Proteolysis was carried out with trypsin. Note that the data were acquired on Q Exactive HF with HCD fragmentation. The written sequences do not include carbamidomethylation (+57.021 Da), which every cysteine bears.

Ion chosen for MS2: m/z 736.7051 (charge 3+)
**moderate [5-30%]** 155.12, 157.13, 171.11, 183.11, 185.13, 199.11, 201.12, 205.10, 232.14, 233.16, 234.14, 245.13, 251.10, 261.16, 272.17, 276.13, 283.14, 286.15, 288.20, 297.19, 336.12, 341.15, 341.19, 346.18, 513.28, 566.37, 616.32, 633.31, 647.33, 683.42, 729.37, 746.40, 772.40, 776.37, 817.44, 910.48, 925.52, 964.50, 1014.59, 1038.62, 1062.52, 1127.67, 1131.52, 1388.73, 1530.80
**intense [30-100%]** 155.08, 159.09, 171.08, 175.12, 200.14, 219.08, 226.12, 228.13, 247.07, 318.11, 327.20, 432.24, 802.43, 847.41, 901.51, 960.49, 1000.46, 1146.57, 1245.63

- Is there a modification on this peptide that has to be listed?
  The answer is no.

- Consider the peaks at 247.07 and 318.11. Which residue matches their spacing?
  Gap 71.04: alanine (A), residue mass 71.04.

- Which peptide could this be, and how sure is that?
  DMAAFNDRPIIFALSNPTSK
Reliability: 0.99

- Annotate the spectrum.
  219.08 -> a2+; 247.07 -> b2+; 432.24 -> y4+; 318.11 -> b3+; 746.40 -> y7+; 633.31 -> y6+; 729.37 -> y7-NH3+; 964.50 -> y9+; 234.14 -> y2+; 1131.52 -> b10+; 910.48 -> y16++; 817.44 -> y8+